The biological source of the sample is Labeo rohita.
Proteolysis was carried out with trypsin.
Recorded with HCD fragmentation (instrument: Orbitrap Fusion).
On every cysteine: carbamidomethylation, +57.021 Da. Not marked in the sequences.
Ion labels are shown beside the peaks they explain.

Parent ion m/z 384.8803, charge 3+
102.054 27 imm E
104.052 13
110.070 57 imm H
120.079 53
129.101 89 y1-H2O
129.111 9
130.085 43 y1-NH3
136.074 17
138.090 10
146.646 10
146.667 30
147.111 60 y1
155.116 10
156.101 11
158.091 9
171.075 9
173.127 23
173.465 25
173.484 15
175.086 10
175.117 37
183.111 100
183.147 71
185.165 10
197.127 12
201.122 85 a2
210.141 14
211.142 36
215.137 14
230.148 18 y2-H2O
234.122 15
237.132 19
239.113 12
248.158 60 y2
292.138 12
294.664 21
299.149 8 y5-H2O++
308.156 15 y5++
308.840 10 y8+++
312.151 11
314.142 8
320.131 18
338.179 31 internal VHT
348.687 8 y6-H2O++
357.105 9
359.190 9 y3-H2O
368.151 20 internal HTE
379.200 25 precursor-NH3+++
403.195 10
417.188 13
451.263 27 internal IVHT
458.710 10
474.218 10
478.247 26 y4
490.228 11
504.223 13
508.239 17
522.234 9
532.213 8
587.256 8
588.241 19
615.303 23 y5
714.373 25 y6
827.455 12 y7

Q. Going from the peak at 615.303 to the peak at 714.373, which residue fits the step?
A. gap=99.070; residue=valine (V); residue mass=99.068

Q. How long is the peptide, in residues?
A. 10 amino acid residues.

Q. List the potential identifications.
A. DIPIVHTETK
Conf.: strong